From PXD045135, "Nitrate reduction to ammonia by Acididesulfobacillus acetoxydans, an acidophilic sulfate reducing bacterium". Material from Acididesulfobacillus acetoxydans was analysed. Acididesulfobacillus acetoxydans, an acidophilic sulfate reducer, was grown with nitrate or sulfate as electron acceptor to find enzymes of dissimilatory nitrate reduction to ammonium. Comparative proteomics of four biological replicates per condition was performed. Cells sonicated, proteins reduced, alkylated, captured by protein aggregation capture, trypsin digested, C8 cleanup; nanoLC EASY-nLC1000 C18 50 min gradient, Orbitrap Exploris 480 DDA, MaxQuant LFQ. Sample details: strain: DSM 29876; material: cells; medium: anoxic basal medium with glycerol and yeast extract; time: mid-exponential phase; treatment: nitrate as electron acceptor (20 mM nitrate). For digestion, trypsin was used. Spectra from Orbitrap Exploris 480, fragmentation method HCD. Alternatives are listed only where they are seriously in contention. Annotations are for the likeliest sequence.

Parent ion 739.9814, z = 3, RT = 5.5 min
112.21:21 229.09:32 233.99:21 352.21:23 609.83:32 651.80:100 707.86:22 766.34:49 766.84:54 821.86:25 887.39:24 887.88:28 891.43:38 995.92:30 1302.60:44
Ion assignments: 229.09 b2+; 651.80 y12++; 766.34 y14++; 766.84 y14++ isotope; 821.86 y15-NH3++; 887.39 y16++; 1302.60 y12+
Best match: NNSENQNDPENAGSEGKEER (90%)
Molecular formula: C84H132N30O41 | Theoretical neutral mass: 2216.9166 Da | Intensity explained: 60% | Backbone bonds with an ion: 4 of 19 | From protein: NAD synthase (DEACI_2545, A0A8S0Y3A7) | Location: 5-24 | Residues whose order the peaks leave open: S3-E4, N5-Q6, N7-D8, P9-R20